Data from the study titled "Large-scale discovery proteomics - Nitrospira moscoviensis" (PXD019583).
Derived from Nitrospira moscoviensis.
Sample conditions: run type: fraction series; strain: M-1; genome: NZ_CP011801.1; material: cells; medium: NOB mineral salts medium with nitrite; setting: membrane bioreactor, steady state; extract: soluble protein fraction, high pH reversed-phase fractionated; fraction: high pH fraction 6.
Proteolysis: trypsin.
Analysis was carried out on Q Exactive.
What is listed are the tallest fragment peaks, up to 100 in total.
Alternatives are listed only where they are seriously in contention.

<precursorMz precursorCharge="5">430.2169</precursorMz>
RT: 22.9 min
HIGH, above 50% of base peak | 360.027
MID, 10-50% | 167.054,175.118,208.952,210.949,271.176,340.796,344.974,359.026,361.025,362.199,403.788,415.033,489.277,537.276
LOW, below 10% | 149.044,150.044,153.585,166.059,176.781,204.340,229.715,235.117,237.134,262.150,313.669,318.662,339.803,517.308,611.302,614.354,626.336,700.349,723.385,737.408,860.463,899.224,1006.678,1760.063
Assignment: LVHGGSEVFHSHHPHGGSIR, 0.55; else IVHGGSEVFHSHHPHGGSIR, 0.35
I/L variants: identical fragment masses.
Measured neutral mass: 2146.048 Da
Peak annotations (best match):
175.118 → y1
489.277 → y5
271.176 → y2-NH3
362.199 → y7²⁺
313.669 → y6²⁺
723.385 → y7
611.302 → y11²⁺
626.336 → y6